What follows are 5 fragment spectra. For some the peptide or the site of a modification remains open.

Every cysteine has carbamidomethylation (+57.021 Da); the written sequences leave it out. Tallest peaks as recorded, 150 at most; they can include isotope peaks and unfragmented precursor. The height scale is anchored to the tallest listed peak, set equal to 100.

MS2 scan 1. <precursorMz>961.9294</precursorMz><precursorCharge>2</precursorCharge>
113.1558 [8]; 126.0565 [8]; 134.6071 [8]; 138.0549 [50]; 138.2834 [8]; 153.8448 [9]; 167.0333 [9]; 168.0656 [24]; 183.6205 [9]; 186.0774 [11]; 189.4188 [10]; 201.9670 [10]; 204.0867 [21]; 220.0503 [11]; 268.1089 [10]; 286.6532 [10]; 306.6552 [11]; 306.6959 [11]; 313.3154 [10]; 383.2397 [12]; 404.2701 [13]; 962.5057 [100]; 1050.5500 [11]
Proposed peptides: unidentified
Measured neutral mass: 1921.844 Da

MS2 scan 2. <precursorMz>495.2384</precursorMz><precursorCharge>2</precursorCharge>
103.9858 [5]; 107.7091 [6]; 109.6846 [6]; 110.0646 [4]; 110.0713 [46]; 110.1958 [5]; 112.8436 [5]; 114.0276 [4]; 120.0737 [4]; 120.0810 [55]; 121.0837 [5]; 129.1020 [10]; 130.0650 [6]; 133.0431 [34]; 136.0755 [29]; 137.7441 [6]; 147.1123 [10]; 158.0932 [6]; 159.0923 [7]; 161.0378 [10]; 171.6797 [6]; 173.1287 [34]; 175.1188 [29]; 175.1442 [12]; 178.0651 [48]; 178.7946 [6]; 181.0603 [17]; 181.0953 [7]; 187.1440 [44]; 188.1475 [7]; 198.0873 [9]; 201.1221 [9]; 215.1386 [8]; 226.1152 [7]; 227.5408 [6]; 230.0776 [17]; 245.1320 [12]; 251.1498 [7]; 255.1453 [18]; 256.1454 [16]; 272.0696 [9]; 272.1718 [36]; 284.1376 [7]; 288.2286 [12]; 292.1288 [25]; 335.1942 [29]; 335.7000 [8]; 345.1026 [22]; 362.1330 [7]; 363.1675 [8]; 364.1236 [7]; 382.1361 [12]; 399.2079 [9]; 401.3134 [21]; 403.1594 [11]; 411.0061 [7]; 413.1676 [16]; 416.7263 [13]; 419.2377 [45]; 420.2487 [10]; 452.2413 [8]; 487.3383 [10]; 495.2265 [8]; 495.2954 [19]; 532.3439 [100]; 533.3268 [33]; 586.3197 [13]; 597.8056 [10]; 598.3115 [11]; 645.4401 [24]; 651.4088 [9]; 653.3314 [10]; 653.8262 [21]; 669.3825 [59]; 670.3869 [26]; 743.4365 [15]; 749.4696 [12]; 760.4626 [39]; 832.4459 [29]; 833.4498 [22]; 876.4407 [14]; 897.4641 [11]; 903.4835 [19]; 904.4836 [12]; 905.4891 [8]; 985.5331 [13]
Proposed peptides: no confident match
Measured neutral mass: 988.462 Da

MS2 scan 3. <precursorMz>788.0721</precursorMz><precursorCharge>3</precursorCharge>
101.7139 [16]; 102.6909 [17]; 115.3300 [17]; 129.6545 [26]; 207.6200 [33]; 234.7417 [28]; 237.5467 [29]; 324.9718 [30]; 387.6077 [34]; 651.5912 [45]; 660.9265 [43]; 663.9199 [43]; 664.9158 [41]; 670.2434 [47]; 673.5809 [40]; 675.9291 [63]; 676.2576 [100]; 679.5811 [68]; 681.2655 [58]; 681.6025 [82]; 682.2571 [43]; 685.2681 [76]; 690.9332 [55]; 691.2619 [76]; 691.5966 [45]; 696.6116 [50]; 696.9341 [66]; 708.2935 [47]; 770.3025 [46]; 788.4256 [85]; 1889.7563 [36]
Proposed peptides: no peptide assigned
Measured neutral mass: 2361.194 Da

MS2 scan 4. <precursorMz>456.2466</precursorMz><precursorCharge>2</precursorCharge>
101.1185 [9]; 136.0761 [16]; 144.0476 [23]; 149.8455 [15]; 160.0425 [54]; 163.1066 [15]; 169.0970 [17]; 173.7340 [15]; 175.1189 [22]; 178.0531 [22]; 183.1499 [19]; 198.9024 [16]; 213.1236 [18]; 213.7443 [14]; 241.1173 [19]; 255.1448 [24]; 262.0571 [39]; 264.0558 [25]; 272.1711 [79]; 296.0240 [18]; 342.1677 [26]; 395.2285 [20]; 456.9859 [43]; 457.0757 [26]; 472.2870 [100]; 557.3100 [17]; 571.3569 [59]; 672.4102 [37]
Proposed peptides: none found
Measured neutral mass: 910.479 Da

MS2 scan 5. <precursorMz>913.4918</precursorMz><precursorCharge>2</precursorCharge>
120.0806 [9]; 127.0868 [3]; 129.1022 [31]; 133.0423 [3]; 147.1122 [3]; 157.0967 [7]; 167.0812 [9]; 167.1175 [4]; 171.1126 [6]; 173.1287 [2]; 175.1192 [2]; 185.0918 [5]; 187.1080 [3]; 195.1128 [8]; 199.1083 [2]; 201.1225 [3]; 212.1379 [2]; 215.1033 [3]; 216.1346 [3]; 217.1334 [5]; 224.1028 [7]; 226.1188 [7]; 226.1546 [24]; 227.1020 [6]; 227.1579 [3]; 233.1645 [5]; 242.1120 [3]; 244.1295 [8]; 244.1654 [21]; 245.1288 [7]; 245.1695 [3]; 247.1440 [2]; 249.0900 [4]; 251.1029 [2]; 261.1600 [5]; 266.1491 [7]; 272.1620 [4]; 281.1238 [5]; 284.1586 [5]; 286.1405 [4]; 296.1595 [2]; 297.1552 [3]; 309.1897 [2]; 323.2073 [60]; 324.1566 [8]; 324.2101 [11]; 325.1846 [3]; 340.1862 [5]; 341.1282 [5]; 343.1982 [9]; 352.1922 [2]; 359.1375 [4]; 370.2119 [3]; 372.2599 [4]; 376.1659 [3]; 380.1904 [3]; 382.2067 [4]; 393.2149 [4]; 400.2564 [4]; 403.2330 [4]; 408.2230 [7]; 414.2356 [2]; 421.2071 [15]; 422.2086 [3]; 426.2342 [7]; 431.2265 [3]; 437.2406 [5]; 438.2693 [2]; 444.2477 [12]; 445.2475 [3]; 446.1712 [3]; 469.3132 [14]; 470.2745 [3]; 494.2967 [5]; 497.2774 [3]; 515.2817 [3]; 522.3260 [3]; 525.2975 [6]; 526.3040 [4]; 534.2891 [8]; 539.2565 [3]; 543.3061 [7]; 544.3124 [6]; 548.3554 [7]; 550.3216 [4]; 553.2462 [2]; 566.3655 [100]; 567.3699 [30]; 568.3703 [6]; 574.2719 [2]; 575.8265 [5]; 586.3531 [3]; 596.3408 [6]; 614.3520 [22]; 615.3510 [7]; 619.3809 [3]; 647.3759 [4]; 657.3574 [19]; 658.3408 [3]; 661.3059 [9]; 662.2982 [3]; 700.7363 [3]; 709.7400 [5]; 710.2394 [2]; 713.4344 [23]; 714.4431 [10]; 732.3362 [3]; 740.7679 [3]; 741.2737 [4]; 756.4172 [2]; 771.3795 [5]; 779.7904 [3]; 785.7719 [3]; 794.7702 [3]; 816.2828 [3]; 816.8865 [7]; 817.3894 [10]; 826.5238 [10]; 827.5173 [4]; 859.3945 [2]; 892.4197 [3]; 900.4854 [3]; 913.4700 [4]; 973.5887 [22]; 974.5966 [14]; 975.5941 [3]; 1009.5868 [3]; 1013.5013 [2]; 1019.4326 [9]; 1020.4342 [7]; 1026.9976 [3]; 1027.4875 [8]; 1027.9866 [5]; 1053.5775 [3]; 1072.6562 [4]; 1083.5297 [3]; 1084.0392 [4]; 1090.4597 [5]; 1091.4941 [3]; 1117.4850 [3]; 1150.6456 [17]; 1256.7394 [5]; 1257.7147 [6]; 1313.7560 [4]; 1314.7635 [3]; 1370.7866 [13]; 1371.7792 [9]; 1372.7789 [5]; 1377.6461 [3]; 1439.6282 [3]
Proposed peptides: not identified
Measured neutral mass: 1824.969 Da

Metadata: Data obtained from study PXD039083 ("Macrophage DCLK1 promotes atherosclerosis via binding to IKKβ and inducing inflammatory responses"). In terms of species, the sample is from Homo sapiens. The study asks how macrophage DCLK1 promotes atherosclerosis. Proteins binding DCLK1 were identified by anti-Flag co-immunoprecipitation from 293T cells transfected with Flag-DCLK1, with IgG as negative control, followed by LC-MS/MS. Lysates of 293T cells transfected with Flag-DCLK1 were immunoprecipitated with anti-Flag antibody or control IgG on Protein A+G agarose; LC-MS/MS on Q Exactive Plus. Experimental condition: strain: HEK293T; material: cell lysate immunoprecipitate; genotype: Flag-DCLK1 overexpression; extract: co-immunoprecipitation. Digestion enzyme: trypsin. Mass spectrometer: Q Exactive Plus. Fragmentation method: HCD.